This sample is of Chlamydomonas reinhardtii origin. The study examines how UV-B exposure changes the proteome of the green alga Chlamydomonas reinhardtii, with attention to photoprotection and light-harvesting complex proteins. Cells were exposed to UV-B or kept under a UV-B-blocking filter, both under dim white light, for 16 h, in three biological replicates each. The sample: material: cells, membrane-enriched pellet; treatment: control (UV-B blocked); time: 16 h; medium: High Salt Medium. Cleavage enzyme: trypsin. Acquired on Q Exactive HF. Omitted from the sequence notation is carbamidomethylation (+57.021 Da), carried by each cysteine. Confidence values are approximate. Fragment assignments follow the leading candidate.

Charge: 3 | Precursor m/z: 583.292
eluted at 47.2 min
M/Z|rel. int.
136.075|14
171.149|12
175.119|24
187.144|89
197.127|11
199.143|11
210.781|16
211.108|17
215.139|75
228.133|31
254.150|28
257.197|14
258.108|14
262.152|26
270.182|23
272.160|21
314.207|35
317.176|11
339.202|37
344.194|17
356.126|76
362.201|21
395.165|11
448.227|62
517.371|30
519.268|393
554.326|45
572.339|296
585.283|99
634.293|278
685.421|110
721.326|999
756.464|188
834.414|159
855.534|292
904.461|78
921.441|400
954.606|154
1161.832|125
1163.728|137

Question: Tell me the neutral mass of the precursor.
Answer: 1746.854 Da, from (m/z − 1.00728) × 3.

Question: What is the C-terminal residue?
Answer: Arginine, written R.

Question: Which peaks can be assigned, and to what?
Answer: {"175.119": "y1", "262.152": "y2", "448.227": "y3", "519.268": "y4", "634.293": "y5", "721.326": "y6", "834.414": "y7", "921.441": "y8", "228.133": "b2", "211.108": "b2-NH3", "254.150": "int ASL-H2O", "258.108": "int AEG", "272.160": "int ASL"}

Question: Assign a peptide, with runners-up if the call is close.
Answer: VQASLAEGASLSDAWSR 0.99

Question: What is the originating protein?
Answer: Photosystem II CP47 reaction center protein (psbB, P37255), residues 288 to 304.

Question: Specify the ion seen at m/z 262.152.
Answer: You are looking at y2 at m/z 262.152, which corresponds to the last 2 residues (SR), charge 1+.

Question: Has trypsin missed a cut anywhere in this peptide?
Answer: No.

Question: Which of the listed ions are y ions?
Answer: y1, y2, y3, y4, y5, y6, y7 and y8.